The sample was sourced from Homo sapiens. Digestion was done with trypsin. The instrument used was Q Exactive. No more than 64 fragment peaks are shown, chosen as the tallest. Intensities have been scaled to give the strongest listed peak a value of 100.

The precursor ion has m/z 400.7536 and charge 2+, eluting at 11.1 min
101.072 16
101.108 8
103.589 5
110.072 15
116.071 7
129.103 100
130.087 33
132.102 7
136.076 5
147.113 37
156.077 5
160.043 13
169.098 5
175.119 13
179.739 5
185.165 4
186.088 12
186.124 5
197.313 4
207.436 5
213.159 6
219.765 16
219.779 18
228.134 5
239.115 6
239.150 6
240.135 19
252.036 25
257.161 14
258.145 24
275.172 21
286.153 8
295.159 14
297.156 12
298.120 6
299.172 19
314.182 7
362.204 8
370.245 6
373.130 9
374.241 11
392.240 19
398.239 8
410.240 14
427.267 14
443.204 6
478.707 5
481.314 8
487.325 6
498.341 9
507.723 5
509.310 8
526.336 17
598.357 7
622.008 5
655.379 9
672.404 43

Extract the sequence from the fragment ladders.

The precursor has m/z 400.7536 and charge 2+, which gives a neutral mass of 799.493 Da.

Stepping through the y ions from the C-terminus, beginning from water plus a proton (19.018):
y1 147.113: +128.095 = K
y2 275.172: +128.059 = Q
y3 374.241: +99.069 = V
y4 487.325: +113.084 = L/I
y6 672.404: +185.079 = a gap that fits A + N, or G + Q (order open)
Last y ion to MH+: 128.10 = K

b ions read from the N-terminal end; the starting point is a proton (1.007):
b2 186.124: +185.117 = a gap that fits G + K (order open)
b3 314.182: +128.058 = Q
b4 427.267: +113.085 = L/I
b5 526.336: +99.069 = V
Remainder from the last b ion to MH+ minus water: 256.15 = a gap that fits K + Q (order open)

The complement of y 672.404 lies 57.02 from b 186.124: G

Peptide match KGQLVQK; calc. mass 799.492 Da. The masses do not tell L from I, so that choice is not read from the ladders.

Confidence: firm
Annotated peaks: 147.113 (y1+ +K); 275.172 (y2+ +Q); 374.241 (y3+ +V); 487.325 (y4+ +L); 672.404 (y6+ +GQ); 186.124 (b2+ +KG); 314.182 (b3+ +Q); 427.267 (b4+ +L); 526.336 (b5+ +V); 129.103 (y1-H2O+); 130.087 (y1-NH3+); 257.161 (y2-H2O+); 258.145 (y2-NH3+); 598.357 (y5-NH3+); 655.379 (y6-NH3+); 169.098 (b2-NH3+); 297.156 (b3-NH3+); 410.240 (b4-NH3+); 509.310 (b5-NH3+); 101.108 (a1+); 498.341 (a5+); 392.240 (precursor-NH3++); 185.165 (LV-CO internal); 186.088 (GQ internal); 213.159 (LV internal); 228.134 (VQ internal); 299.172 (GQL internal); 398.239 (GQLV internal); 101.072 (imm(Q))